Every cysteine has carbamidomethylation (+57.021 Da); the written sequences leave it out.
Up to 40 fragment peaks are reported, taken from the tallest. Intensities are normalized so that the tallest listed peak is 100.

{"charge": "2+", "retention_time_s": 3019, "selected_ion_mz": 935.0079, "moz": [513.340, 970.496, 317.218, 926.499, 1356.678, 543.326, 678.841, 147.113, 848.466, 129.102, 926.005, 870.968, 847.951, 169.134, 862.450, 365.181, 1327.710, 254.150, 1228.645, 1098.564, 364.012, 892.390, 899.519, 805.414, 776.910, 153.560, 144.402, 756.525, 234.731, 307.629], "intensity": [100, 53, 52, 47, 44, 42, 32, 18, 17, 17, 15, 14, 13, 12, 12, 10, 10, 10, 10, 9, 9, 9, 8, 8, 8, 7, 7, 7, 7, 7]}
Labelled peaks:
m/z 147.113: y_1 +K
m/z 317.218: y_3 +GL
m/z 513.340: y_5 +PV
m/z 899.519: y_8 +KEE
m/z 543.326: b_5
m/z 970.496: b_9
m/z 1356.678: b_12 +KEE
m/z 678.841: b_12++
m/z 776.910: b_14++ +PV
m/z 805.414: b_15++ +G
m/z 129.102: y_1-H2O
m/z 1098.564: y_10-NH3
m/z 926.005: precursor-H2O++
m/z 926.499: precursor-NH3++
m/z 254.150: internal PVG
Assignment: ATITRPNTDKEEPVGLK
Match confidence: 0.90
Competing matches: none
Precursor error: +0.5 ppm
Explained intensity: 75%
Protein match: Calponin-homology (CH) domain-containing protein (NEMVEDRAFT_v1g239614, A7RNL3)

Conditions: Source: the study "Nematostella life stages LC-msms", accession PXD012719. In terms of species, the sample is from Nematostella vectensis. The study compares proteomes, especially toxin abundances, across life stages of the sea anemone Nematostella vectensis. Unfertilized eggs (4 replicates) were re-run separately from other stages to avoid carry-over of abundant adult toxins, and one adult female sample was re-run for comparability with the earlier dataset. The proteins were cleaved with trypsin. Fragmentation: HCD; instrument: Q Exactive.